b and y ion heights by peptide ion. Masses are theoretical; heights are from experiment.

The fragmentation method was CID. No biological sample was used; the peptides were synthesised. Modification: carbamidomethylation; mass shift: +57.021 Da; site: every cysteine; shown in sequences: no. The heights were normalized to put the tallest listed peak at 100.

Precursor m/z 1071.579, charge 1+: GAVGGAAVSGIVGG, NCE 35
peak_mz 484.251; ab 4; ion b7
peak_mz 583.320; ab 12; ion b8
peak_mz 588.335; ab 3; ion y7
peak_mz 659.372; ab 3; ion y8
peak_mz 670.352; ab 7; ion b9
peak_mz 727.373; ab 7; ion b10
peak_mz 840.457; ab 77; ion b11
peak_mz 844.452; ab 6; ion y11
peak_mz 939.526; ab 100; ion b12
peak_mz 943.521; ab 5; ion y12
peak_mz 996.547; ab 40; ion b13

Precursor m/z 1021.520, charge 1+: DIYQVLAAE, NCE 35
peak_mz 520.240; ab 1; ion b4
peak_mz 619.309; ab 9; ion b5
peak_mz 732.393; ab 15; ion b6
peak_mz 803.430; ab 48; ion b7
peak_mz 874.467; ab 100; ion b8

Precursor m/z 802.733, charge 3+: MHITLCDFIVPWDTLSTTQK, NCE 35
peak_mz 339.195; ab 1; ion y6^2
peak_mz 376.219; ab 4; ion y3
peak_mz 382.191; ab 1; ion b3
peak_mz 389.719; ab 1; ion y7^2
peak_mz 477.267; ab 10; ion y4
peak_mz 509.728; ab 4; ion b8^2
peak_mz 540.272; ab 2; ion y9^2
peak_mz 564.299; ab 16; ion y5
peak_mz 566.270; ab 25; ion b9^2
peak_mz 588.798; ab 100; ion y10^2
peak_mz 596.323; ab 2; ion b5
peak_mz 615.804; ab 46; ion b10^2
peak_mz 638.333; ab 17; ion y11^2
peak_mz 664.331; ab 4; ion b11^2
peak_mz 677.383; ab 5; ion y6
peak_mz 694.875; ab 2; ion y12^2
peak_mz 756.353; ab 4; ion b6
peak_mz 757.370; ab 7; ion b12^2
peak_mz 768.409; ab 4; ion y13^2
peak_mz 778.430; ab 9; ion y7
peak_mz 825.922; ab 1; ion y14^2
peak_mz 865.407; ab 5; ion b14^2
peak_mz 871.380; ab 5; ion b7
peak_mz 893.457; ab 12; ion y8
peak_mz 905.938; ab 1; ion y15^2
peak_mz 921.950; ab 13; ion b15^2
peak_mz 965.466; ab 18; ion b16^2
peak_mz 1013.004; ab 2; ion y17^2
peak_mz 1015.989; ab 3; ion b17^2
peak_mz 1018.448; ab 13; ion b8
peak_mz 1066.513; ab 3; ion b18^2
peak_mz 1069.546; ab 1; ion y18^2
peak_mz 1079.537; ab 5; ion y9
peak_mz 1130.542; ab 2; ion b19^2
peak_mz 1131.533; ab 33; ion b9
peak_mz 1176.589; ab 84; ion y10
peak_mz 1230.601; ab 55; ion b10
peak_mz 1275.658; ab 8; ion y11

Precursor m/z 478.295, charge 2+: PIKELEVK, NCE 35
peak_mz 147.113; ab 5; ion y1
peak_mz 211.144; ab 15; ion b2
peak_mz 246.181; ab 45; ion y2
peak_mz 339.239; ab 6; ion b3
peak_mz 373.226; ab 8; ion y6^2
peak_mz 375.224; ab 2; ion y3
peak_mz 405.242; ab 1; ion b7^2
peak_mz 429.768; ab 7; ion y7^2
peak_mz 468.282; ab 9; ion b4
peak_mz 488.308; ab 8; ion y4
peak_mz 581.366; ab 4; ion b5
peak_mz 617.350; ab 27; ion y5
peak_mz 710.408; ab 78; ion b6
peak_mz 745.445; ab 100; ion y6
peak_mz 809.477; ab 19; ion b7
peak_mz 858.529; ab 11; ion y7